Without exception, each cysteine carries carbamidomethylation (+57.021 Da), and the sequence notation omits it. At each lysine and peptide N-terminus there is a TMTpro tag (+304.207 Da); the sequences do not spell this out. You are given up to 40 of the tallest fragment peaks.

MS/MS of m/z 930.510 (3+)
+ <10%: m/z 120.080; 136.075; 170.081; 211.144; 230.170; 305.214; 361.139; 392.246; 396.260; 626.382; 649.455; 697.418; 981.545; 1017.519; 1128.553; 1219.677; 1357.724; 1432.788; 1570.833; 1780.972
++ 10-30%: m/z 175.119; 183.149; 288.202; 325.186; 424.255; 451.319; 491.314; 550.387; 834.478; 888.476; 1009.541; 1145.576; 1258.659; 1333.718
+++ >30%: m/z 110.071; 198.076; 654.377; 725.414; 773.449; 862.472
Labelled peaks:
175.119  y(1)
288.202  y(2)
773.449  y(7)
888.476  y(8)
1017.519  y(9)
1145.576  y(10)
1258.659  y(11)
1357.724  y(12)
1570.833  y(14)
1780.972  y(16)
392.246  b(1)
491.314  b(2)
654.377  b(3)
725.414  b(4)
862.472  b(5)
1009.541  b(6)
1219.677  b(8)
1333.718  b(9)
1432.788  b(10)
1128.553  y(10)-17
626.382  a(3)
697.418  a(4)
834.478  a(5)
981.545  a(6)
183.149  internal PI-28
211.144  internal PI
325.186  internal PIN
424.255  internal PINV
110.071  Imm-H
120.080  Imm-F
136.075  Imm-Y
305.214  intact tag
Leading candidate: SVYAHFPINVVIQEN[+0.9840]GSLVEIR, 0.99
Molecular formula: C121[13C]7H202N30[15N]2O37 | Explained intensity: 85% | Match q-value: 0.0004 | Neutral mass: 2788.508 Da

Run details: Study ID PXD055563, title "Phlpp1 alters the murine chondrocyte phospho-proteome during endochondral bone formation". Sample source (organism): Mus musculus. The sample: material: chondrocytes; extract: total protein (unenriched); fraction: 09. Proteolysis was carried out with trypsin. What were the spectra measured on? Orbitrap Fusion Lumos.